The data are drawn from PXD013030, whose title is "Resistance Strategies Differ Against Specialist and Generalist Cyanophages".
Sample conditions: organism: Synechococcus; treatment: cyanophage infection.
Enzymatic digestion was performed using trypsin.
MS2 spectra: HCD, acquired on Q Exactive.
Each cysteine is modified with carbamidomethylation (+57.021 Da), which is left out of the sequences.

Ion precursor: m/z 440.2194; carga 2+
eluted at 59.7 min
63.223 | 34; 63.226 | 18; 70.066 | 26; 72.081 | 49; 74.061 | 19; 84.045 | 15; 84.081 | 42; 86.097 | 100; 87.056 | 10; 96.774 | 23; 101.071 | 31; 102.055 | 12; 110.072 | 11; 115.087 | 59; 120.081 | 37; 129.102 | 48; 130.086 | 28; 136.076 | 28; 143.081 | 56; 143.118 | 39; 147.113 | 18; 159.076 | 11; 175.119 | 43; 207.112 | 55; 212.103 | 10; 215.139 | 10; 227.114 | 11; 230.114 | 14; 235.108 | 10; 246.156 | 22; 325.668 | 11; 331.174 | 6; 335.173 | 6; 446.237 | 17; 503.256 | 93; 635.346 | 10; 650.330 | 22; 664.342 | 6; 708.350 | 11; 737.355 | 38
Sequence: AASFGAEAR, 99%
Calculated mass: 878.4246 Da; Explained intensity: 40%; Cleavages seen: 6 of 8
Fragment ions:
84.045	E-H2O immonium
102.055	E immonium
115.087	a2
120.081	F immonium
143.081	b2
175.119	y1
212.103	b3-H2O
230.114	b3
246.156	y2
325.668	y6++
446.237	y4
503.256	y5
650.330	y6
737.355	y7